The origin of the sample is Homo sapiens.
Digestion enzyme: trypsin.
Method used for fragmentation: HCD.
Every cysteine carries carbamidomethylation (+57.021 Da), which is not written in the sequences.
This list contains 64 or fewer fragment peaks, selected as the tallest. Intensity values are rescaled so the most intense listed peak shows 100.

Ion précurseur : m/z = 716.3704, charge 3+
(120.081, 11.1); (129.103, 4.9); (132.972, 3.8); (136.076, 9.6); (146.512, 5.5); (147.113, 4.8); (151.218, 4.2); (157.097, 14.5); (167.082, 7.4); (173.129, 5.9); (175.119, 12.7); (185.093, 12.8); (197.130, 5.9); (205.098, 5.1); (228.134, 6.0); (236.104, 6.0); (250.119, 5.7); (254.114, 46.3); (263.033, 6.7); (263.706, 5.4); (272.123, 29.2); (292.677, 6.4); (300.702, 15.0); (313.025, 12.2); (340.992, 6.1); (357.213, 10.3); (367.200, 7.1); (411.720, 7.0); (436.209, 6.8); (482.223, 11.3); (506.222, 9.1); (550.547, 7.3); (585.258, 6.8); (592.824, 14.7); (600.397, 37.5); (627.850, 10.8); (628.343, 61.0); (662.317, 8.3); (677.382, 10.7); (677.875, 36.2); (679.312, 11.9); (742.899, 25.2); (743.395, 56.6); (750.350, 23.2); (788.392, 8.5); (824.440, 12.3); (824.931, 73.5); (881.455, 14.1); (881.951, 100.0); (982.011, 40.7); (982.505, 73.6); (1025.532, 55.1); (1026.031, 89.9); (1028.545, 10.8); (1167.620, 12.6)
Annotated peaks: {"y1 +R": 175.119, "y5": 600.397, "y5++": 300.702, "y11++": 592.824, "y12++ +A": 628.343, "y13++ +V": 677.875, "y14++ +M": 743.395, "y15++ +Y": 824.931, "y16++ +N": 881.951, "y18++ +SI": 982.011, "y19++ +S": 1025.532, "b2 +PS": 185.093, "b3 +S": 272.123, "b6 +INY": 662.317, "y11-NH3": 1167.620, "b2-H2O": 167.082, "b3-H2O": 254.114, "b4-H2O": 367.200, "b5-NH3": 482.223, "a2": 157.097, "internal PV": 197.130, "internal IN": 228.134, "Y immonium": 136.076, "y18++ 13C": 982.505, "y19++ 13C": 1026.031}
Leading candidate: PSSINYMVAPVTGN[Deamidated]DVGIRR
Confidence in the match: 99%
Competing matches: n/a
Chemical formula: C92H151N27O30S; Mass error: +2.5 ppm; Explained intensity: 76%; Bonds covered: 11 of 19; Precursor neutral mass: 2146.089 Da; Order taken from the database: P10-D15, V16-R19